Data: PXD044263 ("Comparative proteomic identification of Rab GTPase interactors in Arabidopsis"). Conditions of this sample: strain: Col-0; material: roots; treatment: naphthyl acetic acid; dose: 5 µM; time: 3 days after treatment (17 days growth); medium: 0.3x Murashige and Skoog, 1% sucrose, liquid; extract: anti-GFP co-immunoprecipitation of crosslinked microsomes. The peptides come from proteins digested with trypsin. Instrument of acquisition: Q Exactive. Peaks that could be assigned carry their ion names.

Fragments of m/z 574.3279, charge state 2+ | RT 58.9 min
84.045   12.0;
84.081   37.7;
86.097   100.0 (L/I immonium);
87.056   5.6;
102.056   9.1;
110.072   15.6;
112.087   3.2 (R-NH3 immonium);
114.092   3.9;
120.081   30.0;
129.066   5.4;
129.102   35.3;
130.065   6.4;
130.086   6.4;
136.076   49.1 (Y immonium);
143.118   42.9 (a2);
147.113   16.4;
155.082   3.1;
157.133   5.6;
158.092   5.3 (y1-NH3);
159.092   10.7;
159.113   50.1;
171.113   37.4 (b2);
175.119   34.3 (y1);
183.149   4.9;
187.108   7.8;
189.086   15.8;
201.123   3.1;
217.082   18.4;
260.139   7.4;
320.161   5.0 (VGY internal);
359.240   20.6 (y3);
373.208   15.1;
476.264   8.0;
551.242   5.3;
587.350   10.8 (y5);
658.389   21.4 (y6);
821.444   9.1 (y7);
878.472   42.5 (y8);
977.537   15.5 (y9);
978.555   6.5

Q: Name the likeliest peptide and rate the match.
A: VAVGYALDIAR
Chance of being right: 0.99

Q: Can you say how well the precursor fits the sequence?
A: The calculated m/z equals 574.3271; accordingly, the error equals +1.3 ppm.